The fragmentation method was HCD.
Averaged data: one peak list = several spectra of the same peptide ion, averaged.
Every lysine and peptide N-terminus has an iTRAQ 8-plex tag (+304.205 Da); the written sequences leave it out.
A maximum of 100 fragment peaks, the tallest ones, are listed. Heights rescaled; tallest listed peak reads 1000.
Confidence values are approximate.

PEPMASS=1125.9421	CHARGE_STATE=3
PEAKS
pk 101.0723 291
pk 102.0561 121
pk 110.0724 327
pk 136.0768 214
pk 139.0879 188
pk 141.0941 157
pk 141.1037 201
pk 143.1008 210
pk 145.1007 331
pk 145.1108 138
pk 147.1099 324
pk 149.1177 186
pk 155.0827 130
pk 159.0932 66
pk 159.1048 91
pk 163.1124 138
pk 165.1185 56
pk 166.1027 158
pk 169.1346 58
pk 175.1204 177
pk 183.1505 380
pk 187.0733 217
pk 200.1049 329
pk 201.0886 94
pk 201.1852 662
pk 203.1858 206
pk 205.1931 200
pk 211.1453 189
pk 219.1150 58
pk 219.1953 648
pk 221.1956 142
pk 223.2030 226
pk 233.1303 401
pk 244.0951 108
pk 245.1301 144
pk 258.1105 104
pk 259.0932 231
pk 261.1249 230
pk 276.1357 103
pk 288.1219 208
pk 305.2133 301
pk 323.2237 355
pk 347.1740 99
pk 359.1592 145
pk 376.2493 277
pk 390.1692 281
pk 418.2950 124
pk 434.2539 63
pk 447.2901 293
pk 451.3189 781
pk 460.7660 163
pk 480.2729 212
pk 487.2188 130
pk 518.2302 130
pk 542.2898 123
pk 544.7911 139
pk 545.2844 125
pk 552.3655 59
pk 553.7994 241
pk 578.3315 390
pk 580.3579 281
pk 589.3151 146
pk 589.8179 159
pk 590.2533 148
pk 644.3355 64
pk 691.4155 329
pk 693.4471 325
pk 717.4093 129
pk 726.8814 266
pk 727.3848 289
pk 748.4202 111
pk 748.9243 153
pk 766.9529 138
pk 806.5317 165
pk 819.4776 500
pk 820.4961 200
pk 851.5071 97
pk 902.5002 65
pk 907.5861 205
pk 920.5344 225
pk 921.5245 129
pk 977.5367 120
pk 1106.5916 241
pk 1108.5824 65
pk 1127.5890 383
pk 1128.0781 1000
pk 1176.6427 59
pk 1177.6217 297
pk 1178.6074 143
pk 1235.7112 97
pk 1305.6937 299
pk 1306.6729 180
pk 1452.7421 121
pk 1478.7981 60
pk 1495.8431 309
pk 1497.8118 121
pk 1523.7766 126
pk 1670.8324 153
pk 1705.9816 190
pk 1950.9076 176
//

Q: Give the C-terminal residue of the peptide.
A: It is lysine (K).

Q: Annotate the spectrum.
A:
- y1 +K, 451.3189
- y2 +E, 580.3579
- y3 +L, 693.4471
- y4 +L, 806.5317
- y5 +T, 907.5861
- y8 +EQA, 1235.7112
- y10 +PY, 1495.8431
- y10^2, 748.4202
- y12 +PI, 1705.9816
- b1 +A, 376.2493
- b2 +A, 447.2901
- b3 +M, 578.3315
- b4 +L, 691.4155
- b5 +Q, 819.4776
- b6 +T, 920.5344
- b7 +G, 977.5367
- b8 +E, 1106.5916
- b9 +A, 1177.6217
- b10 +Q, 1305.6937
- b11 +F, 1452.7421
- b12 +A, 1523.7766
- b13 +F, 1670.8324
- y10-17, 1478.7981
- b6-18, 902.5002
- int GEA, 258.1105
- int TGE, 288.1219
- int AQF, 347.1740
- int TGEA, 359.1592
- int PYE, 390.1692
- int PYEQ, 518.2302
- Q immonium, 101.0723
- E immonium, 102.0561
- Y immonium, 136.0768
- cleaved tag, 305.2133
- y10^2 isotope, 748.9243
- b6 isotope, 921.5245
- b9 isotope, 1178.6074

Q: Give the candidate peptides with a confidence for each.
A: AAMLQTGEAQFAFPIPYEQATLLEK
Assignment confidence: 99%

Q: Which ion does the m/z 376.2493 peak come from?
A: The peak at m/z 376.2493 is b1: the first residue (A), charge 1+.